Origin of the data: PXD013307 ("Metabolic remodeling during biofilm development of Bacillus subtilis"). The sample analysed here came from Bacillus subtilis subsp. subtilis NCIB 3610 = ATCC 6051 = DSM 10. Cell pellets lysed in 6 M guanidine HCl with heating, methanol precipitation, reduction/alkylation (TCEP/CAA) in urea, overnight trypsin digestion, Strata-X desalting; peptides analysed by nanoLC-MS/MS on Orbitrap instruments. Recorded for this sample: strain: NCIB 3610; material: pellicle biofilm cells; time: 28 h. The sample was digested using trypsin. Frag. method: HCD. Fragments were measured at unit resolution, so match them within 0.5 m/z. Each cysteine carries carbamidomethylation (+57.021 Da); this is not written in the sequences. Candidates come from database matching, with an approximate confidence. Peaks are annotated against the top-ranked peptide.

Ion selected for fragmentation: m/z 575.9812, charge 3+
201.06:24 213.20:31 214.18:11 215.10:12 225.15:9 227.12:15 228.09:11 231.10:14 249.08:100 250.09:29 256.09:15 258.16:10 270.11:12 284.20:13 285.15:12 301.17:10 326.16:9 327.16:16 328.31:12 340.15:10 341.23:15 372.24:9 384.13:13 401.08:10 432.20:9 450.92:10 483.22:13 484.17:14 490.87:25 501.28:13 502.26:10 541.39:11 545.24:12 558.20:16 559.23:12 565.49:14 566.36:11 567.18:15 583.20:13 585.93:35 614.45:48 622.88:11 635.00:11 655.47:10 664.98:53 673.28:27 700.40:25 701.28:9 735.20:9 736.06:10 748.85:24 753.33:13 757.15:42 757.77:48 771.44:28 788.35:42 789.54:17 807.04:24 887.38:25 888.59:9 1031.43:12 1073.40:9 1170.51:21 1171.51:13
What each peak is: {"y(3)": 432.20, "y(4)": 545.24, "y(5)": 673.28, "y(6)": 788.35, "y(7)": 887.38, "y(8)": 1073.40, "y(9)": 1170.51, "y(9)^2+": 585.93, "y(10)^2+": 614.45, "y(11)^2+": 664.98, "y(12)^2+": 700.40, "y(13)^2+": 757.77, "y(14)^2+": 807.04, "b(2)": 213.20, "b(3)": 327.16, "y(6) 13C": 789.54, "y(9) 13C": 1171.51}
Proposed peptide: IVNATGPWVDQLREK [confident, 99%]
Mods: none; Calculated monoisotopic mass: 1724.9210 Da; Explained intensity: 38%; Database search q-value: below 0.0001; Organism: Bacillus subtilis; Neutral mass: 1724.922 Da; Residues whose order the peaks leave open: R13-K15